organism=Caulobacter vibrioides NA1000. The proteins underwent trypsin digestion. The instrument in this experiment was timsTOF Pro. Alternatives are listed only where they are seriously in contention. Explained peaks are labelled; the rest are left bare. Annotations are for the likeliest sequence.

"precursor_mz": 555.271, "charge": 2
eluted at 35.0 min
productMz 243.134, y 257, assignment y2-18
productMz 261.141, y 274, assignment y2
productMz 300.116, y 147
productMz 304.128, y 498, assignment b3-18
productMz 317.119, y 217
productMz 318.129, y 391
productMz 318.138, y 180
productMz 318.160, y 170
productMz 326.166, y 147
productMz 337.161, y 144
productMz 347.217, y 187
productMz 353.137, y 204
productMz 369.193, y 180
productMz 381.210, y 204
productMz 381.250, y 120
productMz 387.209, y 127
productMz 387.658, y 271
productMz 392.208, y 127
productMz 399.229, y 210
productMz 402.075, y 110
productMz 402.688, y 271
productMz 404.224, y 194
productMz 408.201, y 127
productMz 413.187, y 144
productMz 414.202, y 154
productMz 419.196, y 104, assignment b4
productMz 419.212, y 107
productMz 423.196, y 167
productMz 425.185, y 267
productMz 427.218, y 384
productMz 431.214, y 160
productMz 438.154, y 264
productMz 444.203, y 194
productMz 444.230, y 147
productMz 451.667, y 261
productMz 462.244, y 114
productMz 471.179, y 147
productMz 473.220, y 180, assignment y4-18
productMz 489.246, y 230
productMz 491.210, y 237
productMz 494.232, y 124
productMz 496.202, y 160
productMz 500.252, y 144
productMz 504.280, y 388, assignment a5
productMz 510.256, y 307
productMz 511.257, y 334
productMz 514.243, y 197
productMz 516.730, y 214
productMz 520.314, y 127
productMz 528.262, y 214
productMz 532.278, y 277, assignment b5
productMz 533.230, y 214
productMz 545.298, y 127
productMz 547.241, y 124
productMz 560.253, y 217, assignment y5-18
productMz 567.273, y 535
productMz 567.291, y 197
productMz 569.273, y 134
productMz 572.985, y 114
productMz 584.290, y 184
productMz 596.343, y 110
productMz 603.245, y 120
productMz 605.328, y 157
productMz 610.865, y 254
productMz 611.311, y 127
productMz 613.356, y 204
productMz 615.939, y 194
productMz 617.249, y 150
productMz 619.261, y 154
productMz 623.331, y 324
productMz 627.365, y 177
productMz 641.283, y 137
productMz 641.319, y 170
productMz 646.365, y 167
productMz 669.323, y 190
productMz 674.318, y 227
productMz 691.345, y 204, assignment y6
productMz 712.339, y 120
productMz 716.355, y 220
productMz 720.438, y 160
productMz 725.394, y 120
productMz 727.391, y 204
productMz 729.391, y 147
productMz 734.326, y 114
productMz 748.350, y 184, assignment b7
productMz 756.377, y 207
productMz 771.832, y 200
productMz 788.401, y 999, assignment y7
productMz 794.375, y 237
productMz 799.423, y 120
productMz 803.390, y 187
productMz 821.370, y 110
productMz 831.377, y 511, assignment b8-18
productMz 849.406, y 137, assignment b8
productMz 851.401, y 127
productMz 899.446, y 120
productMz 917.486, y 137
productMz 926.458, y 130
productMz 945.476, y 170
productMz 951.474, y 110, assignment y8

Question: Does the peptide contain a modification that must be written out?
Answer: No.

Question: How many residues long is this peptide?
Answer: It contains 10 residues.

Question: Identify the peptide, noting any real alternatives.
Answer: ASYPISETLE
Reliability: 0.99
Competing matches: none found